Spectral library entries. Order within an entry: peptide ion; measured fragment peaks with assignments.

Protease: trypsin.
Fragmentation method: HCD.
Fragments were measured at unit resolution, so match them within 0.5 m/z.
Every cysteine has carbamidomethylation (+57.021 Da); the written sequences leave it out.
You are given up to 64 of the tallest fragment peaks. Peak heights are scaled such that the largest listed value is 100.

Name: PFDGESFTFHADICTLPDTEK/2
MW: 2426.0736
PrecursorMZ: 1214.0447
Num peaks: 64
168.1 9
186.0 9
197.1 10
201.0 10
217.1 13 a2
232.2 8
292.9 9
301.1 10
314.0 13
360.2 12 b3
361.0 11
371.1 13
375.0 8
377.1 19 y3
399.1 10 b4-H2O
410.2 8
425.1 8
443.1 9
449.1 10
474.1 8 y4-H2O
546.0 10 b5
571.1 9 y5-H2O
584.2 12
589.2 100 y5
590.1 14 y5 M+1
590.4 8
601.2 11
602.7 8
633.2 12 b6
652.0 9
656.3 9
673.2 11
676.2 8 b12 2+
691.2 9
699.2 11
702.3 17 y6
704.2 8
741.1 9
787.4 10
803.2 9 y7
821.5 10
825.2 11
838.1 9
902.3 9
974.5 9
982.2 13
989.2 8
1021.1 8
1062.4 11
1076.5 9 y9
1091.3 12
1137.5 8
1165.3 14 b10
1177.3 8
1179.3 9
1205.0 9 precursor-H2O 2+
1236.4 9 b11
1262.6 8 y11
1351.4 10 b12
1352.6 13
1360.9 9
1381.4 8 y12-H2O
1390.7 9
1399.5 11 y12
How sure: 99%